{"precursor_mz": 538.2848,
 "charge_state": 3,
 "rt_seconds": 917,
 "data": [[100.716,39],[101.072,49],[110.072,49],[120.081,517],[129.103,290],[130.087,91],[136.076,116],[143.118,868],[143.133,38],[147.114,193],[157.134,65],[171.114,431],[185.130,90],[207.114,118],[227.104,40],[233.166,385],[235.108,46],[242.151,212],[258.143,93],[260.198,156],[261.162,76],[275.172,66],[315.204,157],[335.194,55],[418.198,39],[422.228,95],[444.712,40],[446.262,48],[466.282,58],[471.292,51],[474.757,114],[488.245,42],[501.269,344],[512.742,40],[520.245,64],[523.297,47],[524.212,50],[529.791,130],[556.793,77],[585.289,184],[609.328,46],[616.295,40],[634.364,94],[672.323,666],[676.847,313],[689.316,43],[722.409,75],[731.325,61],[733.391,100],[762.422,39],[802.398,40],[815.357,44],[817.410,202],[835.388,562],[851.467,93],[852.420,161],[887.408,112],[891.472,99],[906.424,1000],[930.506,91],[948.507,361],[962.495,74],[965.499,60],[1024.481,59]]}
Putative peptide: FLSKLHGVDDPEQK
Assignment confidence: very high
Lower-ranked matches: nothing close
PTMs: none | Elemental formula: C72H113N19O23 | Calculated monoisotopic mass: 1611.8257 Da | Precursor mass error: +4.3 ppm | Intensity explained: 30% | Source protein: GMP synthase [glutamine-hydrolyzing] (guaA, Q72D86) | Position in protein: 285-298
Interpreted peaks: immonium Q at 101.07; immonium H at 110.07; immonium F at 120.08; y1-H2O at 129.10; y1-NH3 at 130.09; y1 at 147.11; a2 at 233.17; y2-NH3 at 258.14; b2 at 261.16; y2 at 275.17; SKLH internal at 466.28; y4 at 501.27; y9 2+ at 512.74; b10 2+ at 556.79; y5 at 616.30; y12 2+ at 676.85; y6 at 731.33; y13 2+ at 733.39; y8 at 887.41; y9 at 1024.48
Probably co-isolated: GIAYSYSSTK [z=2] - b2 at 171.11; b3 at 242.15; y3 at 335.19; y4 at 422.23; y5 at 585.29; y6 at 672.32; y7 at 835.39; y8 at 906.42

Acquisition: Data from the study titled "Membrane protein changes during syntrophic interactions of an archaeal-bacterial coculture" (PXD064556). Organisms in this study: Nitratidesulfovibrio vulgaris str. Hildenborough and Methanococcus maripaludis S2. Conditions of this sample: material: whole cells; medium: CCMA medium, anaerobic, 37 °C; time: stationary phase. Proteins were cut into peptides with trypsin. Instrument and fragmentation method: Orbitrap Exploris 480, HCD.